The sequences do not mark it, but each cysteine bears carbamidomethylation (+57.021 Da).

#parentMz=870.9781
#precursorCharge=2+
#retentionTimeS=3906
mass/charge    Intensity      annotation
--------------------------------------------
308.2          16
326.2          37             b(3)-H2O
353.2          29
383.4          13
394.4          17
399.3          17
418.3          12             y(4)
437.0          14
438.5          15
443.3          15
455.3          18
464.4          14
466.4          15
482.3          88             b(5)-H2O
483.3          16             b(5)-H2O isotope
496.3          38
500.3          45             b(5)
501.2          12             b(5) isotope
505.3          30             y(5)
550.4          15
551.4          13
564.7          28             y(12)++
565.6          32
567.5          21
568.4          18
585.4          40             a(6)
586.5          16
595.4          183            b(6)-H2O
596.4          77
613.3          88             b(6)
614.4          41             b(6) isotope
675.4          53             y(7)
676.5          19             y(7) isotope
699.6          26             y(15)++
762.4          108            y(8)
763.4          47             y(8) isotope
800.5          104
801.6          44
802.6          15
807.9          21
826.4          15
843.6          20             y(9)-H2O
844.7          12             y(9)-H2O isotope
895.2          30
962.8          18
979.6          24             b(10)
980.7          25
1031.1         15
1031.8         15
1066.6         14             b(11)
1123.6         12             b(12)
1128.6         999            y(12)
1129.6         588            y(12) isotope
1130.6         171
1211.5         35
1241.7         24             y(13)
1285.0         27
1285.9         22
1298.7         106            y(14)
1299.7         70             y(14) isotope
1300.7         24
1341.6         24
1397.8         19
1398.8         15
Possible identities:
#1 ETIVGIPGLVSGLSGGER (99%)
Calculated mass: 1739.9418 Da; Precursor mass error: -0.1 ppm; Bonds covered: 9 of 17; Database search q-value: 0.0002; Protein match: ABC transporter (TCDM_08166, V5D8T8); Neutral mass: 1739.942 Da

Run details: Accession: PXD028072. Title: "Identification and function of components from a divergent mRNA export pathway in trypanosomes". The sample analysed here came from Trypanosoma cruzi Dm28c. Proteins were cut into peptides with trypsin. Source instrument: LTQ Orbitrap XL ETD. Fragments were measured at unit resolution, so match them within 0.5 m/z.